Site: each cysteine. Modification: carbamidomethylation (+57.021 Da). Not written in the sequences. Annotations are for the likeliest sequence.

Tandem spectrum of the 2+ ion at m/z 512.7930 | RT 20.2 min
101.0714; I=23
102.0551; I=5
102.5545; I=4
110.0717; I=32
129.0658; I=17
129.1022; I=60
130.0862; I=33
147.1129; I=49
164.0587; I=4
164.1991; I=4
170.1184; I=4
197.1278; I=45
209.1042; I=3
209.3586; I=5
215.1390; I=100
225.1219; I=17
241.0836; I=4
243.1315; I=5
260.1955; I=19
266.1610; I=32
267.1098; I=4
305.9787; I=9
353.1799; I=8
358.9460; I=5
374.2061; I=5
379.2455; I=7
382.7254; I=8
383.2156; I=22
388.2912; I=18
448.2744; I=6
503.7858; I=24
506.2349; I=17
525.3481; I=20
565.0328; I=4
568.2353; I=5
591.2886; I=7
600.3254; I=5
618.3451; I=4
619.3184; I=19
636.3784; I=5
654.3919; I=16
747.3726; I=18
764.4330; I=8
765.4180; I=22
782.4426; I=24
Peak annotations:
147.1129,y1 +K
260.1955,y2 +I
388.2912,y3 +K
525.3481,y4 +H
654.3919,y5 +E
782.4426,y6 +Q
448.2744,y7++ +I
243.1315,b2 +EI
129.1022,y1-H2O
130.0862,y1-NH3
636.3784,y5-H2O
764.4330,y6-H2O
765.4180,y6-NH3
382.7254,y6-H2O++
383.2156,y6-NH3++
225.1219,b2-H2O
353.1799,b3-H2O
747.3726,b6-H2O
102.0551,a1
215.1390,a2
503.7858,prec-H2O++
266.1610,HK internal
267.1098,EH internal
379.2455,HKI internal
101.0714,immonium Q
110.0717,immonium H
Hits:
1. EIQEHKIK, confident
Modified residues: none; Chemical formula: C45H77N13O14; Backbone bonds with an ion: 7 of 7; Source protein: Septin-7 (SEPTIN7, Q16181)

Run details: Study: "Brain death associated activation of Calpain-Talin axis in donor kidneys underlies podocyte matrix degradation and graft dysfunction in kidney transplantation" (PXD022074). The sample is from Homo sapiens. Sample details: run type: fraction series; material: kidney cortex biopsy, pooled; fraction: gel slice 14. Protein digestion was performed with trypsin. The instrument in this experiment was Q Exactive HF.